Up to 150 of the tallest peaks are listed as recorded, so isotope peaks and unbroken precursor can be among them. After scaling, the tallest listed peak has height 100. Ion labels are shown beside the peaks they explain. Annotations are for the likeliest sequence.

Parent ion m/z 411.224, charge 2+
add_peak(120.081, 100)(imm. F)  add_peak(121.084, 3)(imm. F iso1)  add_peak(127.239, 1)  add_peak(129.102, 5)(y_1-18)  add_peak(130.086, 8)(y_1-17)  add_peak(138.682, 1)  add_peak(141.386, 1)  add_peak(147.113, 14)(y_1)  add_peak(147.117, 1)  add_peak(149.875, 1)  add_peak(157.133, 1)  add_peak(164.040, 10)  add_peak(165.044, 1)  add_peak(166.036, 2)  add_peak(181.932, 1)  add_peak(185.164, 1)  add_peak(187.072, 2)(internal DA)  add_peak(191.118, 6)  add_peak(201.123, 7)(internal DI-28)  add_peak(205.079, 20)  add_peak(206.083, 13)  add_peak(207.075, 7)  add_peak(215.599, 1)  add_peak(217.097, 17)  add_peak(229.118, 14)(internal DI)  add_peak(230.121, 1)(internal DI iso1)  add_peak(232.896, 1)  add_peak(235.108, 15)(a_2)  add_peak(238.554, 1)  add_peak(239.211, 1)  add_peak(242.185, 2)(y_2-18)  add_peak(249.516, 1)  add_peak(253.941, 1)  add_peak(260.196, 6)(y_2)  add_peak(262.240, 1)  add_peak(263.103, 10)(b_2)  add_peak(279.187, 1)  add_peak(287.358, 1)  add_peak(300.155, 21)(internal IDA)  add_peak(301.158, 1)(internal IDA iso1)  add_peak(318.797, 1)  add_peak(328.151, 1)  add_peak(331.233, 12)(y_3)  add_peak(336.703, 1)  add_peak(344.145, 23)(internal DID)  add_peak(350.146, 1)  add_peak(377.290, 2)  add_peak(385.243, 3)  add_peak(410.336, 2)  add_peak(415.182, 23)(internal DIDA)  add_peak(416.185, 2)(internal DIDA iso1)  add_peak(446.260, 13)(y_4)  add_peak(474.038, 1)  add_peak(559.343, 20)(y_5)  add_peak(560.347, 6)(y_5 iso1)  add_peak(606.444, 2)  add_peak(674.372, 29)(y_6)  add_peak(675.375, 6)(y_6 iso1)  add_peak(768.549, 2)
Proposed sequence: FDIDAIK (confidence 99%)
Modifications: none
Formula: C38H60N8O12
Theoretical neutral mass: 820.4331 Da
Share of listed intensity explained: 76%
Bond coverage: 6 of 6
Observed mass: 820.433 Da

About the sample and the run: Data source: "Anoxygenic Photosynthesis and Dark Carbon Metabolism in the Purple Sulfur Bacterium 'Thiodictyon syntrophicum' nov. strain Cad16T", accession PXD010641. Biological source: Candidatus Thiodictyon syntrophicum str. Cad16. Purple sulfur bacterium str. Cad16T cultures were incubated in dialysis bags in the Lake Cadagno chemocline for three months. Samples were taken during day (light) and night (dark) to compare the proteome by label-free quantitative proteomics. Sample details: strain: Cad16T; genome: GCA_002813775.1; material: cells from in situ dialysis bag culture; medium: autotrophic Pfennig's medium II; setting: Lake Cadagno chemocline, in situ. The peptides result from digestion with trypsin. Fragmentation: HCD; instrument: Q Exactive.